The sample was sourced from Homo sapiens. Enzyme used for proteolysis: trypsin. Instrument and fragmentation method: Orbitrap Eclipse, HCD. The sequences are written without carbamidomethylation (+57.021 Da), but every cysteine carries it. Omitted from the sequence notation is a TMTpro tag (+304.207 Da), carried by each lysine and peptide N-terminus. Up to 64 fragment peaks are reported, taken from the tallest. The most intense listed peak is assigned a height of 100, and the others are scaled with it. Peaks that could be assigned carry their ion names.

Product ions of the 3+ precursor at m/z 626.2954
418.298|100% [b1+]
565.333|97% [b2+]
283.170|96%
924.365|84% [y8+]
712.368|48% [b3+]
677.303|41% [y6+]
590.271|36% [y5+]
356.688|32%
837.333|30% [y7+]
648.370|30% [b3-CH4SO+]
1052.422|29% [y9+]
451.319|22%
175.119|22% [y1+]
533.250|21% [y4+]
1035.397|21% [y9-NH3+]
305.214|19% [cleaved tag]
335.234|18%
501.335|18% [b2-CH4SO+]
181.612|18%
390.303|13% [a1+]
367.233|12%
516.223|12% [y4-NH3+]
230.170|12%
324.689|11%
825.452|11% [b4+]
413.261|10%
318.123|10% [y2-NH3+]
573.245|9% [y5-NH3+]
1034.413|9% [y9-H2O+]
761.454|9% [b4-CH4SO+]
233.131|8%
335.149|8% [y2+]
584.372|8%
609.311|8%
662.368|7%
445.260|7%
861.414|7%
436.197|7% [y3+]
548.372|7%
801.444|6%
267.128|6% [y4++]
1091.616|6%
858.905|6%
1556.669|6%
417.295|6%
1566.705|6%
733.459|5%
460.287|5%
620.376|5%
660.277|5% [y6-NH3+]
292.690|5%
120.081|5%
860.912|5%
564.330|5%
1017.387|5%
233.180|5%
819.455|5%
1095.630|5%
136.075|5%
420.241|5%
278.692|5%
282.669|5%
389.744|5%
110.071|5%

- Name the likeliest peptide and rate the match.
  LM(ox)M(ox)LQSCSGPTCR
Reliability: firm, 99%

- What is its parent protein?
  N-acetylglucosamine-6-sulfatase (GNS, P15586), residues 507 to 519.

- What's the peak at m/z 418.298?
  m/z 418.298 = b1+; the first residue (L), charge 1+.

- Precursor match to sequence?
  The deviation from the calculated m/z of 626.2951 is +0.4 ppm.

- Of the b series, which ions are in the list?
  b1, b2, b3 and b4.